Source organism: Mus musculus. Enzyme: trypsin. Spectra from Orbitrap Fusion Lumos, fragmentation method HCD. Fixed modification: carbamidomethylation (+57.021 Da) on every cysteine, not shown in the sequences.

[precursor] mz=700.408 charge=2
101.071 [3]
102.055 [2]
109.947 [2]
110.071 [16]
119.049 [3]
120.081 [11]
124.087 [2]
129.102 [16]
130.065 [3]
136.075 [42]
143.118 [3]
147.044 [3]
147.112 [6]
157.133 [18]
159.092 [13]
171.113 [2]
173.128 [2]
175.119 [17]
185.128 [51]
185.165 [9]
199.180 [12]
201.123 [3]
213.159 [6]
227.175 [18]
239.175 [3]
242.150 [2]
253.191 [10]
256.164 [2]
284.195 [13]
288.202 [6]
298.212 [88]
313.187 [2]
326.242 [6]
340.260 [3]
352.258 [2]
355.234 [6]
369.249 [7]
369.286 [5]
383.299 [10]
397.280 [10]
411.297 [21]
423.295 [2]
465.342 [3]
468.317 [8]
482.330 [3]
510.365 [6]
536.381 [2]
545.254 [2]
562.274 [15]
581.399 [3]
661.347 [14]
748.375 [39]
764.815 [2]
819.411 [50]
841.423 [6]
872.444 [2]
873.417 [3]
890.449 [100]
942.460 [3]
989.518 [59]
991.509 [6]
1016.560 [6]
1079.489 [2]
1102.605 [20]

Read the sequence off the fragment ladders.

Precursor (2+) at m/z 700.408: neutral mass 1398.801 Da.

Reading the y ions from the C-terminus, with water plus a proton (19.018) as the start:
y1 175.119: +156.101 = R
y2 288.202: +113.083 = L/I
y4 562.274: +274.072 = a mass that would fit C(+57.02) + N
y5 661.347: +99.073 = V
y6 748.375: +87.028 = S
y7 819.411: +71.036 = A
y8 890.449: +71.038 = A
y9 989.518: +99.069 = V
y10 1102.605: +113.087 = L/I
MH+ - last y ion: 297.20 = unidentified residues

With a proton (1.007) as the starting point, the b ladder from the N-terminus reads:
b2 185.128: +184.121 = a mass that would fit A + L/I
b3 298.212: +113.084 = L/I
b4 411.297: +113.085 = L/I
b5 510.365: +99.068 = V
b6 581.399: +71.034 = A

That gives [184.121 Da]LLVAASV[274.072 Da]LR; these steps do not settle the rest. L is written for L/I.

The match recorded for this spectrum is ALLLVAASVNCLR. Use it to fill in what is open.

Gap 184.121 -> AL (184.121)
Gap 274.072 -> NC(cam) (274.074)
Its calculated mass is 1398.802 Da, and the precursor gives 1398.801.

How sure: 99%
Explained peaks:
mz,ion
143.118,internal-VA-28
157.133,a2
171.113,internal-VA
175.119,y1
185.128,b2
185.165,internal-LV-28
199.180,internal-LL-28
213.159,internal-LV
227.175,internal-LL
242.150,internal-VAA
284.195,internal-LVA
288.202,y2
298.212,b3
326.242,internal-LLV
340.260,internal-LLL
355.234,internal-LVAA
383.299,a4
397.280,internal-LLVA
411.297,b4
510.365,b5
545.254,y4-17
562.274,y4
581.399,b6
661.347,y5
748.375,y6
819.411,y7
872.444,y8-18
873.417,y8-17
890.449,y8
989.518,y9
1102.605,y10